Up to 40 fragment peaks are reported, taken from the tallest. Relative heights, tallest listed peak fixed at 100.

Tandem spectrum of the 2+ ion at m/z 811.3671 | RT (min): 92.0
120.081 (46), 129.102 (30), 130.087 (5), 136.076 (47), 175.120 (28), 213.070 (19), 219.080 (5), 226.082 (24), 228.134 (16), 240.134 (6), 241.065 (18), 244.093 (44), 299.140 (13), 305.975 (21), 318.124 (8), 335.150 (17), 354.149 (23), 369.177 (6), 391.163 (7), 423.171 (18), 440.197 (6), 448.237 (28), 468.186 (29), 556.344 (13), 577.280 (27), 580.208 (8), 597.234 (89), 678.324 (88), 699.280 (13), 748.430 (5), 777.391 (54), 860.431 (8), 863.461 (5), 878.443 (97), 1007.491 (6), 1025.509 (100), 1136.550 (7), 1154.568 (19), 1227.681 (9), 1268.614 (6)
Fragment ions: imm. F 120.081 | y1 175.120 | a2 213.070 | NE-H2O internal 226.082 | IN internal 228.134 | b2 241.065 | NE internal 244.093 | y2-NH3 318.124 | y2 335.150 | b3 354.149 | NEF internal 391.163 | a4 440.197 | y3 448.237 | b4 468.186 | y4 577.280 | b5-NH3 580.208 | b5 597.234 | y5 678.324 | y6 777.391 | y7-H2O 860.431 | y7 878.443 | y8-H2O 1007.491 | y8 1025.509 | y9-H2O 1136.550 | y9 1154.568
Peptide call: C[Pyro-carbamidomethyl]PINEFTVTELC[Carbamidomethyl]R (more likely than not, 75%)

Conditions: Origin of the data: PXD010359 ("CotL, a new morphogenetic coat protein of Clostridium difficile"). Sample: Clostridioides difficile 630. Sample details: strain: 630; material: spores; extract: total spore proteins, urea 8 M. Proteins were subjected to digestion with trypsin. For these measurements the instrument was Q Exactive HF and fragmentation was done by HCD.